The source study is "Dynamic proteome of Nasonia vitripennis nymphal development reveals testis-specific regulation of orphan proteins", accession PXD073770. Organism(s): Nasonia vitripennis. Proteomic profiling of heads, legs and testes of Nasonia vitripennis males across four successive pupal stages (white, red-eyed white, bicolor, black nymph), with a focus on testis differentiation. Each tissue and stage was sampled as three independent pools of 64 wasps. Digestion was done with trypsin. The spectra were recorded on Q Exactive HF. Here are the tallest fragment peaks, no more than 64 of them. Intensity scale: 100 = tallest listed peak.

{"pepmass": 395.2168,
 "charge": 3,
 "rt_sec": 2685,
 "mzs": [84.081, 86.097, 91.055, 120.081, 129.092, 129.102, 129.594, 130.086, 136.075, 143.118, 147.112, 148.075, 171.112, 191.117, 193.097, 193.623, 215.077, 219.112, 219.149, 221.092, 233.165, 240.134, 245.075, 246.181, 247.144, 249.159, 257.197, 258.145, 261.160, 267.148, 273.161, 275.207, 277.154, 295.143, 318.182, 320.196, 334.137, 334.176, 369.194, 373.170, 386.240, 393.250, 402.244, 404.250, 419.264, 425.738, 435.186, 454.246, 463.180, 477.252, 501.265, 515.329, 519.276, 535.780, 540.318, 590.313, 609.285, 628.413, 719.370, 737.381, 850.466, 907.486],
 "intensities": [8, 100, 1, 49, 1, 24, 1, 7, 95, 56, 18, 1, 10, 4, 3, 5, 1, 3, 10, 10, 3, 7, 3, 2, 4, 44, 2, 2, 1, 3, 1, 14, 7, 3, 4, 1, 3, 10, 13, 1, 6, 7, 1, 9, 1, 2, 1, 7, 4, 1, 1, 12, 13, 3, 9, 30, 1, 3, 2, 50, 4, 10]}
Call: LYGIFADEKK (confidence 99%)
Mods: none
Formula: C56H86N12O16
Monoisotopic mass: 1182.6285 Da
Precursor error: +0.1 ppm
Intensity explained: 91%
Precursor neutral mass: 1182.629 Da
Order not shown by the fragments: none
Peaks accounted for: 147.112: y(1) | 275.207: y(2) | 404.250: y(3) | 519.276: y(4) | 590.313: y(5) | 737.381: y(6) | 369.194: y(6) 2+ | 850.466: y(7) | 425.738: y(7) 2+ | 907.486: y(8) | 454.246: y(8) 2+ | 535.780: y(9) 2+ | 277.154: b(2) | 334.176: b(3) | 129.102: y(1)-H2O | 130.086: y(1)-NH3 | 257.197: y(2)-H2O | 129.594: y(2)-NH3 2+ | 386.240: y(3)-H2O | 193.623: y(3)-H2O 2+ | 501.265: y(4)-H2O | 719.370: y(6)-H2O | 249.159: a(2) | 143.118: GI-CO internal | 171.112: GI internal | 191.117: FA-CO internal | 193.097: YG-CO internal | 219.112: FA internal | 221.092: YG internal | 233.165: IF-CO internal | 240.134: EK-H2O internal | 245.075: DE internal | 258.145: EK internal | 261.160: IF internal | 318.182: GIF internal | 334.137: FAD internal | 373.170: DEK internal | 463.180: FADE internal | 84.081: imm K-NH3 | 86.097: imm L/I | 120.081: imm F | 136.075: imm Y